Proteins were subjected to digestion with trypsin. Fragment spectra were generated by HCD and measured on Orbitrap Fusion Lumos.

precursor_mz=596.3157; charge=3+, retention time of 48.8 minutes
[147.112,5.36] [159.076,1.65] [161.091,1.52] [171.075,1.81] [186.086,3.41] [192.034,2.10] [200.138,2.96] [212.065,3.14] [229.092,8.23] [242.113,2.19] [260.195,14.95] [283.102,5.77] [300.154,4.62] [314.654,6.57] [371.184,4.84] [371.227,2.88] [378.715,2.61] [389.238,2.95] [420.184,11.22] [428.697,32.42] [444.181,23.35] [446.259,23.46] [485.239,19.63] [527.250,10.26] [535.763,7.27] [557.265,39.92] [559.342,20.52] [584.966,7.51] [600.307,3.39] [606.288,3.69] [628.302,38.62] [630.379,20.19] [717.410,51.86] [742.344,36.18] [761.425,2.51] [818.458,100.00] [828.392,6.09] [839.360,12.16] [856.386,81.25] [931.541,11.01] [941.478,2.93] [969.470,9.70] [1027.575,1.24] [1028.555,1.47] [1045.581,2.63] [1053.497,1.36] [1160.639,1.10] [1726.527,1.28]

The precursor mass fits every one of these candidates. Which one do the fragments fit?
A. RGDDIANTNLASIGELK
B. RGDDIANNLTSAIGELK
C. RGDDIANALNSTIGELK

B, i.e. RGDDIANNLTSAIGELK. Counting the matched b and y ions gives 13 for A, 20 for B and 11 for C.

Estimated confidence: 0.99
Identified fragments:
y1 +K	147.112
y2 +L	260.195
y3 +E	389.238
y4 +G	446.259
y5 +I	559.342
y6 +A	630.379
y7 +S	717.410
y8 +T	818.458
y9 +L	931.541
y10 +N	1045.581
b4	444.181
b5 +I	557.265
b6 +A	628.302
b6++	314.654
b7 +N	742.344
b8 +N	856.386
b8++	428.697
b9 +L	969.470
b9++	485.239
b10++ +T	535.763
y3-H2O	371.227
y10-H2O	1027.575
y10-NH3	1028.555
b8-NH3	839.360
b8-NH3++	420.184
b10-NH3	1053.497
b10-NH3++	527.250
b12-NH3++	606.288
a6	600.307
a8	828.392
a9	941.478
int(SA)	159.076
int(AN)	186.086
int(NN)	229.092
int(DIA)	300.154